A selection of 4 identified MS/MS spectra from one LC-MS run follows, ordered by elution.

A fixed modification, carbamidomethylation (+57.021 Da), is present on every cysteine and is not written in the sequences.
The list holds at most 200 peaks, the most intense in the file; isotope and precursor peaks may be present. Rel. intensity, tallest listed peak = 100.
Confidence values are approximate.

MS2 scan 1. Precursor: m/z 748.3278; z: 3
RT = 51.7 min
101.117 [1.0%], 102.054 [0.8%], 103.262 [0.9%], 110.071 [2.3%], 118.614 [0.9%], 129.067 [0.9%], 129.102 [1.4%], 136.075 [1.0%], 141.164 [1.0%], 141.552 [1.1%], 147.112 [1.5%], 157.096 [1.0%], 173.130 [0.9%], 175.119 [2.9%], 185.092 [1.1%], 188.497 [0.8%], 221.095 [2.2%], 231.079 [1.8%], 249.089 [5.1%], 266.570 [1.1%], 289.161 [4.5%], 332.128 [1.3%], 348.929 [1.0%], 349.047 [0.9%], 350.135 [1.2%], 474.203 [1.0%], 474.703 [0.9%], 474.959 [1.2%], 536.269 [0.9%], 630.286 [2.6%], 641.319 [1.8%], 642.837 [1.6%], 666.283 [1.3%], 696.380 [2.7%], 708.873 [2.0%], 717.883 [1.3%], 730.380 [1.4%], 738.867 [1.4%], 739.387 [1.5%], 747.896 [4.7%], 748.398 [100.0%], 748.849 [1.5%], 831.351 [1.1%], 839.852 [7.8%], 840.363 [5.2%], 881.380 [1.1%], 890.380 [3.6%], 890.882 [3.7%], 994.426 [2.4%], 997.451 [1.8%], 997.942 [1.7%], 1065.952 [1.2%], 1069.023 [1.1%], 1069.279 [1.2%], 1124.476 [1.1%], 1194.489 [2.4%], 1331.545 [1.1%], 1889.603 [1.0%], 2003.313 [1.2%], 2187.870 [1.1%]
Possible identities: {"M(ox)TTLTPSYHAENYSPEDNR picked at isotope +1": "98%"}
Explained intensity: 26%
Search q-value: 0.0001
Neutral mass: 2241.962 Da (M+1 peak)
Assigned peaks: y14(2+) at 839.852; b2 at 249.089; y2 at 289.161; y15(2+) isotope at 890.882; y15(2+) at 890.380; y1 at 175.119; y5 at 630.286; y10 at 1194.489; y8 at 994.426; immonium H at 110.071; a2 at 221.095; y17(2+) at 997.451; b2-18 at 231.079; y11(2+) at 666.283; b3-18 at 332.128; b3 at 350.135; y14-17(2+) at 831.351; y11 at 1331.545; y15-18(2+) at 881.380; b2-64 at 185.092; immonium Y at 136.075; immonium E at 102.054

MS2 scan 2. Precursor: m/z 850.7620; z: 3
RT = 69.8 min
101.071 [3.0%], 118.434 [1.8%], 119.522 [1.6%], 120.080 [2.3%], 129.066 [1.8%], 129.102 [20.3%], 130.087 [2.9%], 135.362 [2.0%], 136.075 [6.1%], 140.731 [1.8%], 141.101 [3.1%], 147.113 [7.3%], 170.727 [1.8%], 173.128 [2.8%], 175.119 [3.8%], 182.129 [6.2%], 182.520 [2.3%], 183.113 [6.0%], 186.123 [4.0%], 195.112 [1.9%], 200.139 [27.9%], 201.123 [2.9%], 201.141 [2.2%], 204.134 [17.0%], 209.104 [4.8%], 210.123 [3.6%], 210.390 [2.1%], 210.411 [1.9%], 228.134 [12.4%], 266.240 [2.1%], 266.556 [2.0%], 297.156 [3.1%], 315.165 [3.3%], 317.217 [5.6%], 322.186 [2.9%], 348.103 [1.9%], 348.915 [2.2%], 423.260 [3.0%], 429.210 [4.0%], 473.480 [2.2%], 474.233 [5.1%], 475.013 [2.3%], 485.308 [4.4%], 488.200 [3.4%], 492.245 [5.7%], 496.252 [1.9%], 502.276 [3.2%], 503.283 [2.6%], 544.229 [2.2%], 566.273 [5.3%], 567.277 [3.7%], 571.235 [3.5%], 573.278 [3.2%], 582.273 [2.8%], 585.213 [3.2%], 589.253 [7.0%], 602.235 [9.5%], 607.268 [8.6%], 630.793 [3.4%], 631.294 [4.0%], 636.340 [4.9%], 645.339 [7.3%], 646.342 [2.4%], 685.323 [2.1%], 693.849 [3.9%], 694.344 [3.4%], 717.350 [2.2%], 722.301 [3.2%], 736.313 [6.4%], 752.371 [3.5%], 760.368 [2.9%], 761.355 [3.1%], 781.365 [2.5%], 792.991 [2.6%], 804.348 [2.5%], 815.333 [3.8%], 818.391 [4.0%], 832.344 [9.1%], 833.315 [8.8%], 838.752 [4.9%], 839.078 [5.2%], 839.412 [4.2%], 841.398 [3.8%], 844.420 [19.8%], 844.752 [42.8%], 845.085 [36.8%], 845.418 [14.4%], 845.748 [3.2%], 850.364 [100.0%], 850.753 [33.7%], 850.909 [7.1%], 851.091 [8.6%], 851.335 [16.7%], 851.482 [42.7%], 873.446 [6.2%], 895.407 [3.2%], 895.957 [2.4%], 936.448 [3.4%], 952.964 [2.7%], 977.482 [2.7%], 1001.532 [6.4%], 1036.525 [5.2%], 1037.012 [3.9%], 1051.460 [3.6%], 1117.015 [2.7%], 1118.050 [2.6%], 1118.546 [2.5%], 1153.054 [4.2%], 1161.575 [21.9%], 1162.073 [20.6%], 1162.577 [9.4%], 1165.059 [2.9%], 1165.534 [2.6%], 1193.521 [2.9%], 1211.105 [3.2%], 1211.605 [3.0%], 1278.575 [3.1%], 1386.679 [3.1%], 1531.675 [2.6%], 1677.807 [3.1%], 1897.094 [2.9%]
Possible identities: {"QVSYTVVRDDN(deam)GNVKLDCPAIGK picked at isotope +1": "90%"}
Explained intensity: 47%
Source protein: Uncharacterized protein (AXG93_1409s1230, A0A176WKT2)
Neutral mass: 2549.264 Da (M+1 peak)
Assigned peaks: parent-17(3+) at 844.752; parent-17(3+) isotope at 845.085; a2 at 200.139; y21(2+) at 1161.575; y21(2+) isotope at 1162.073; y1-18 at 129.102; parent-18(3+) at 844.420; y2 at 204.134; parent-17(3+) 2nd isotope at 845.418; b2 at 228.134; y21(2+) 2nd isotope at 1162.577; y1 at 147.113; y6 at 645.339; y9 at 1001.532; y8 at 873.446; immonium Y at 136.075; int TV-18 at 183.113; y3 at 317.217; y19(2+) at 1036.525; y12(2+) at 636.340; y5 at 485.308; y21-17(2+) at 1153.054; y2-18 at 186.123; b11-17(2+) at 631.294; y13(2+) at 693.849; b2-18 at 210.123; b11-18(2+) at 630.793; y17(2+) at 936.448; b3 at 315.165; parent-17(3+) 3rd isotope at 845.748; y22(2+) at 1211.105; b10-18(2+) at 573.278; b3-18 at 297.156; b11 at 1278.575; y13 at 1386.679; a1 at 101.071; y22(2+) isotope at 1211.605; int TV at 201.123; y1-17 at 130.087; b21-17(2+) at 1165.059; y7 at 760.368; int TV-28 at 173.128; b20(2+) at 1117.015; b17(2+) at 952.964; y18-17(2+) at 977.482; b14-17 at 1531.675; y20(2+) at 1118.050; y20(2+) isotope at 1118.546; y6 isotope at 646.342; a2 isotope at 201.141

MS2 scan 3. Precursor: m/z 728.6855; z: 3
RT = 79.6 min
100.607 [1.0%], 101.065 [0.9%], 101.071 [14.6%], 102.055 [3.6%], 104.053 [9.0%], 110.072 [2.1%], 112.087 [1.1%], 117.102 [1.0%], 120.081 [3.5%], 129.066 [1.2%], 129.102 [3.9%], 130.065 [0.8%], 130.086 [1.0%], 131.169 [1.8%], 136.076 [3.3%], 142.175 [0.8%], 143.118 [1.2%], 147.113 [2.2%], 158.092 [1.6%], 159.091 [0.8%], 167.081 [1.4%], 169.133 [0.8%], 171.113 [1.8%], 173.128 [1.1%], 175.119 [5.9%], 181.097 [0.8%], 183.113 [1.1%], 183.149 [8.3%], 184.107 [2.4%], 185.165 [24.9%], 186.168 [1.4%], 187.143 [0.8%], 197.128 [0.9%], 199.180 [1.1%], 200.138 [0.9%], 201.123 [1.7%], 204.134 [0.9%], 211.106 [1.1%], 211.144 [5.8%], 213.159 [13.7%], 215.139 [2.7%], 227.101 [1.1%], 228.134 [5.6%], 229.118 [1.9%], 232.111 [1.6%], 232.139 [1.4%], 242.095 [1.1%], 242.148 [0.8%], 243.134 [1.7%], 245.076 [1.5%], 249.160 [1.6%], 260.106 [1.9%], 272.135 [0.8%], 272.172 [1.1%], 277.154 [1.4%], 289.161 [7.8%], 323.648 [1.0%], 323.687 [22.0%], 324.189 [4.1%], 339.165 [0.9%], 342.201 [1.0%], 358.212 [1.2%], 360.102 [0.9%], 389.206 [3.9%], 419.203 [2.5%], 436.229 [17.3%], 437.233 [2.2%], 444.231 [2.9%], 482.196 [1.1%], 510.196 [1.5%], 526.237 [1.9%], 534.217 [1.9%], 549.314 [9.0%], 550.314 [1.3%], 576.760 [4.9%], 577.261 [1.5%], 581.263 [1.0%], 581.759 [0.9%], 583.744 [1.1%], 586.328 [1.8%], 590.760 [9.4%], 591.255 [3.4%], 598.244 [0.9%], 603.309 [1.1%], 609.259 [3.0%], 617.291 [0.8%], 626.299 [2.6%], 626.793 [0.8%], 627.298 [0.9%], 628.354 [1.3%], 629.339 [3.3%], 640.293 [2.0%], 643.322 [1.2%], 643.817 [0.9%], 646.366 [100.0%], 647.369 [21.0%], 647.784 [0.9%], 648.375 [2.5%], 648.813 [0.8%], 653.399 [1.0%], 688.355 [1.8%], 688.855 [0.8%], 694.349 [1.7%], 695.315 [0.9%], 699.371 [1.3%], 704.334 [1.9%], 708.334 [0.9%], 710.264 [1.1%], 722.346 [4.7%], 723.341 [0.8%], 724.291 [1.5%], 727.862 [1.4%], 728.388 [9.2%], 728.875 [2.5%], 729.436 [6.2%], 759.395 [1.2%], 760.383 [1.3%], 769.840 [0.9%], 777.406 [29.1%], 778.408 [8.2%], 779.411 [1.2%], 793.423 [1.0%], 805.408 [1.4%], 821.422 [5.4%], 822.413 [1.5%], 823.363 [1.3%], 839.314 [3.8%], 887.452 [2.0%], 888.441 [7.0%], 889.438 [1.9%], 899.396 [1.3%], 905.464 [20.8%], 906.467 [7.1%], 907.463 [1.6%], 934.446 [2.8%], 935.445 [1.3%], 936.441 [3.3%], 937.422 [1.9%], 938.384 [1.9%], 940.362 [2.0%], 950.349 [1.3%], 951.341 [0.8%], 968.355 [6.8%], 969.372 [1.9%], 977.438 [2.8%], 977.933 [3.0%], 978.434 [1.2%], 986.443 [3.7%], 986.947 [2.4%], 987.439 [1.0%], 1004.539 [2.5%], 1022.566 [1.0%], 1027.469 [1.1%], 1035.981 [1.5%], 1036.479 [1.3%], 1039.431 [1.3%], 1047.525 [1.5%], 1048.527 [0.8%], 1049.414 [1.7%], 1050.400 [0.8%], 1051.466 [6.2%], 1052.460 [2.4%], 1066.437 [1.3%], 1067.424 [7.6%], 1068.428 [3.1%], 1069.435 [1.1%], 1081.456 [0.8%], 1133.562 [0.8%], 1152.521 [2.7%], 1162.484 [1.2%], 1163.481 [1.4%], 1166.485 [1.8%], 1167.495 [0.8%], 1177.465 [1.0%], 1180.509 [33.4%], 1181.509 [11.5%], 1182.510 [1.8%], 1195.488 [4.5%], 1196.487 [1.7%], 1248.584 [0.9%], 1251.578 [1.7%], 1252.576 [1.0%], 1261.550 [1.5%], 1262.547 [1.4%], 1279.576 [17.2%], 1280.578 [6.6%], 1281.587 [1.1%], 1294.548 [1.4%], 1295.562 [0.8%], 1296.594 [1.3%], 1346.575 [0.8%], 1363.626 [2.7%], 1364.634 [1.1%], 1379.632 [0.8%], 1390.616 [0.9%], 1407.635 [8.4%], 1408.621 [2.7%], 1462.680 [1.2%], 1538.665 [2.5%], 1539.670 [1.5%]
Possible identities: {"IVEENHVDDEVQMPLFGGR": "99%"}
Explained intensity: 73%
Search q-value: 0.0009
Neutral mass: 2183.035 Da
Assigned peaks: y6 at 646.366; b10 at 1180.509; y7 at 777.406; a2 at 185.165; y6(2+) at 323.687; y6 isotope at 647.369; y8 at 905.464; y4 at 436.229; b11 at 1279.576; immonium Q at 101.071; b2 at 213.159; b10 isotope at 1181.509; b10(2+) at 590.760; y5 at 549.314; immonium M at 104.053; b12 at 1407.635; int PL-28 at 183.149; y7 isotope at 778.408; y3 at 289.161; y8 isotope at 906.467; y8-17 at 888.441; b11 isotope at 1280.578; b9 at 1051.466; y1 at 175.119; int PL at 211.144; int VQ at 228.134; b6 at 722.346; y6(2+) isotope at 324.189; y7(2+) at 389.206; y17(2+) at 986.443; immonium E at 102.055; immonium F at 120.081; y6-17 at 629.339; b8 at 936.441; y17-18(2+) isotope at 977.933; y17-18(2+) at 977.438; y12 at 1363.626; a10 at 1152.521; y6 2nd isotope at 648.375; b13 at 1538.665; y9 at 1004.539; y4-17 at 419.203; y17(2+) isotope at 986.947; y4 isotope at 437.233; immonium H at 110.072; b11(2+) at 640.293; y8-17 isotope at 889.438; int QM at 260.106; int VE at 229.118; b9(2+) at 526.237; b10 2nd isotope at 1182.510; int VE-28 at 201.123; a11 at 1251.578; a6 at 694.349; y8 2nd isotope at 907.463; int QM-28 at 232.111; y1-17 at 158.092; int EENH at 510.196; y18(2+) at 1035.981; int DE at 245.076; b13 isotope at 1539.670; a2 isotope at 186.168; y2 at 232.139; b10-17 at 1163.481; y5 isotope at 550.314; y7-17 at 760.383; y18(2+) isotope at 1036.479; y17-18(2+) 2nd isotope at 978.434; y7 2nd isotope at 779.411; int PLF at 358.212; immonium R-17 at 112.087; int VE-18 at 211.106; b11 2nd isotope at 1281.587; y12 isotope at 1364.634; y18-17(2+) at 1027.469; b3 at 342.201; a11 isotope at 1252.576; b13(2+) at 769.840; b12-18(2+) at 695.315; int DDE at 360.102; b12-17 at 1390.616; int VQ-28 at 200.138; a12 at 1379.632; y3-17 at 272.135

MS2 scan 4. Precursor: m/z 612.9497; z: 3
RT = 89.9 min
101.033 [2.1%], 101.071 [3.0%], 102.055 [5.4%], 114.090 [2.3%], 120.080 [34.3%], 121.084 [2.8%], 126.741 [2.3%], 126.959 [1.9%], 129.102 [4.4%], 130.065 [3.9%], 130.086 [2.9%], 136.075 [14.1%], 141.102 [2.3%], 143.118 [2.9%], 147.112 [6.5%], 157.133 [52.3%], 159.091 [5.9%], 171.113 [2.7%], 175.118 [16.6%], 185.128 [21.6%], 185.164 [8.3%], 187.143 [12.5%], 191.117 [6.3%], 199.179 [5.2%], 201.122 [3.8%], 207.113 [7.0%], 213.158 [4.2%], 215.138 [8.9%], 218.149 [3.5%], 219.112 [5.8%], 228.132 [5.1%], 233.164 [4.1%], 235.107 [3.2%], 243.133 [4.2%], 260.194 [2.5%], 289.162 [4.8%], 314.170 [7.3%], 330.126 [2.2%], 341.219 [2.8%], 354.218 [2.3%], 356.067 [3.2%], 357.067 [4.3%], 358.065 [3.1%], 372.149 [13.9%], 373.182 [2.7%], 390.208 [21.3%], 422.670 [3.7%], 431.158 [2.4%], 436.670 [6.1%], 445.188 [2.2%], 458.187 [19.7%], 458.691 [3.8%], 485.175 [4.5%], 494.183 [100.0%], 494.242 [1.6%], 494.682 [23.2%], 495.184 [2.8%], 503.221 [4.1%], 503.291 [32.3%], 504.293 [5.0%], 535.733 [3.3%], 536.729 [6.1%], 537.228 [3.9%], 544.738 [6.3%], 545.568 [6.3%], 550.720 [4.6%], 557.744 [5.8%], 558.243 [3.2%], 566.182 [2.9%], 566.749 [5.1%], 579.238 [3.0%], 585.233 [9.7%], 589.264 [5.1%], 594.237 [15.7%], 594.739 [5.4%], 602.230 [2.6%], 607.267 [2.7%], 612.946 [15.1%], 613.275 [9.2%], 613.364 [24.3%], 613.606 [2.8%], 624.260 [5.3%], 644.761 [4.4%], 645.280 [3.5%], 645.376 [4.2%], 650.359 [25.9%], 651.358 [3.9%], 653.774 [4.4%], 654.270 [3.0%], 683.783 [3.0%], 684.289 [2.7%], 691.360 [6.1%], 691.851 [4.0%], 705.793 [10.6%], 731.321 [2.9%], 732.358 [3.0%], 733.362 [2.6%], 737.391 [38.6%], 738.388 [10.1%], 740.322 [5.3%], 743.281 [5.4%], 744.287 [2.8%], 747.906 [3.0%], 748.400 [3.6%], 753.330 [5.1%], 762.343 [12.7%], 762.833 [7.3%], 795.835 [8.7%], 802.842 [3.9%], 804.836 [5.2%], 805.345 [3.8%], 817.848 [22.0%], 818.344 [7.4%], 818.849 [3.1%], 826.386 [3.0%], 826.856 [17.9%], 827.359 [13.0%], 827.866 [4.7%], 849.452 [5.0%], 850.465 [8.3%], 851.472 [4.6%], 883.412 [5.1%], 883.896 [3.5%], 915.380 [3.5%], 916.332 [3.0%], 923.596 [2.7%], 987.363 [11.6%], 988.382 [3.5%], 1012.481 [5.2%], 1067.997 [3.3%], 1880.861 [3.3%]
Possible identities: {"ALELYDEDISFLTNR with a calcium ion in place of two protons (+37.947 Da) (unlocalised)": "90%"}
Source protein: STI1 domain-containing protein (AXG93_2953s1090, A0A176WLB3)
Neutral mass: 1835.827 Da
Assigned peaks: a2 at 157.133; y6 at 737.391; immonium F at 120.080; y4 at 503.291; y5 at 650.359; y13-18(2+) at 817.848; b2 at 185.128; y3 at 390.208; y13(2+) at 826.856; y1 at 175.118; parent(3+) at 612.946; immonium Y at 136.075; y13(2+) isotope at 827.359; y12(2+) at 762.343; int LT-28 at 187.143; b8 at 987.363; y11(2+) at 705.793; y6 isotope at 738.388; parent(3+) isotope at 613.275; int LT at 215.138; y7 at 850.465; y13-18(2+) isotope at 818.344; b3 at 314.170; int SF-28 at 207.113; immonium E at 102.055; b6 at 743.281; y10(2+) at 624.260; y14(3+) at 589.264; y12-18(2+) at 753.330; y4 isotope at 504.293; y2 at 289.162; y13(2+) 2nd isotope at 827.866; y7 isotope at 851.472; int LE at 243.133; y5 isotope at 651.358; int IS at 201.122; int SF at 235.107; y13-18(2+) 2nd isotope at 818.849; immonium F isotope at 121.084; parent(3+) 2nd isotope at 613.606; b6 isotope at 744.287; y3-17 at 373.182; parent-17(3+) at 607.267; int EDIS at 445.188

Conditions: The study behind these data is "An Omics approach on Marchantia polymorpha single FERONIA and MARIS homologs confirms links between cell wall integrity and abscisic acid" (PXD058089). The sample was taken from Marchantia polymorpha. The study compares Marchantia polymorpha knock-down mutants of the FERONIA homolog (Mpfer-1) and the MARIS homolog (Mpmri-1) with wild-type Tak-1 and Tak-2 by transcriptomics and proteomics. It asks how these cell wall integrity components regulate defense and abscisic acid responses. Sample conditions: run type: fraction series; material: thallus with rhizoids; pooled conditions: Tak-1, Tak-2, Mpfer-1, Mpmri-1; extract: strong cation exchange fractionation; fraction: SCX fraction 7. Proteolytic enzyme: trypsin. Fragment spectra were generated by HCD and measured on Q Exactive Plus.